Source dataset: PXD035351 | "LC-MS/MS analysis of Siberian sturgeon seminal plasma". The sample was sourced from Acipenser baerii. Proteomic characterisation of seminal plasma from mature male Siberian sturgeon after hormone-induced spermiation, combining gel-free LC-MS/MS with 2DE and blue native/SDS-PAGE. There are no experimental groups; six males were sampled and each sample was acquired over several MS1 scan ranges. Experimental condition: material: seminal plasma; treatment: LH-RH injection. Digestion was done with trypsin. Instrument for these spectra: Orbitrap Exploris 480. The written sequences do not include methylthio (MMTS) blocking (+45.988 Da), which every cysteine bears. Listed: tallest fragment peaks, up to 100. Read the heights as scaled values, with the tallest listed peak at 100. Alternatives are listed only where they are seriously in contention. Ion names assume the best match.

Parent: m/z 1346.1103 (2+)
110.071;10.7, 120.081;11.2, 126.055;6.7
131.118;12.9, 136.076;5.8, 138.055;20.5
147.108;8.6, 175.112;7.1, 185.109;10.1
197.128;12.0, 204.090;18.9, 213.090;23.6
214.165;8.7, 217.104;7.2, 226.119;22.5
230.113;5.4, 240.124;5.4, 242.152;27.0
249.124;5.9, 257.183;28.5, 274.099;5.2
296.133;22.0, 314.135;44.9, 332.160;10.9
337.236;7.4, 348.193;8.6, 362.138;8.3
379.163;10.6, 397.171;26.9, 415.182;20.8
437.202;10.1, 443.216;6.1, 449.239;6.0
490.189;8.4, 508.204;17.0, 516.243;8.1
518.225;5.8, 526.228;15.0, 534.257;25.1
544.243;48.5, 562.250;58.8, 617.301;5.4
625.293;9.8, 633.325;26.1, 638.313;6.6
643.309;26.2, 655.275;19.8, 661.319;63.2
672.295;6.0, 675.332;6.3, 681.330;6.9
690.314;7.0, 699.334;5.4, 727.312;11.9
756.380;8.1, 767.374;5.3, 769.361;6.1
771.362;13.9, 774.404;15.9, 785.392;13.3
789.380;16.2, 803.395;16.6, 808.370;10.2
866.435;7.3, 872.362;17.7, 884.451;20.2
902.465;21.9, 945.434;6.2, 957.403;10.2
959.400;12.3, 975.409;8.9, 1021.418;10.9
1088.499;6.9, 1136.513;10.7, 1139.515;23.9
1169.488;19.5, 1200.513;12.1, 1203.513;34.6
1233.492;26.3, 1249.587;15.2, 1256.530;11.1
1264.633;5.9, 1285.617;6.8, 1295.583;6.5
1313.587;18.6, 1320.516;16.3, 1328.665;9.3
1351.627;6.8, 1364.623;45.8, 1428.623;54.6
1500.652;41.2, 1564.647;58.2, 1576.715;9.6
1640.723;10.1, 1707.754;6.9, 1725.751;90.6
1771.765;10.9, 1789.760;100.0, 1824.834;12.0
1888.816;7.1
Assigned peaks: 362.138 is y3 | 727.312 is y6 | 1021.418 is y8 | 1233.492 is y10 | 1320.516 is y11 | 1564.647 is y13 | 1789.760 is y15 | 1888.816 is y16 | 242.152 is b2 | 803.395 is b7 | 902.465 is b8 | 1169.488 is y10-CH4SO | 1256.530 is y11-CH4SO | 1500.652 is y13-CH4SO | 1725.751 is y15-CH4SO | 1771.765 is y15-H2O | 1824.834 is y16-CH4SO | 437.202 is b4-NH3 | 638.313 is b6-H2O | 785.392 is b7-H2O | 884.451 is b8-H2O | 314.135 is int. PDT | 332.160 is int. PFS | 348.193 is int. TFV | 415.182 is int. PDTT | 449.239 is int. TTFV | 544.243 is int. PFSPD | 562.250 is int. PDTTF | 661.319 is int. PDTTFV | 110.071 is Imm-H | 120.081 is Imm-F
Likeliest peptide: IQPDTTFVPQPFSPDM[+15.9949]FHLDPDM
Estimated confidence: 90%
Alternative assignments: -
Modified residues: oxidation on M16 | Chemical formula: C122H175N27O38S2 | Mass error: +1.0 ppm | Bond coverage: 9 of 22 | Neutral mass: 2690.206 Da | Cleavage: one end was not made by the enzyme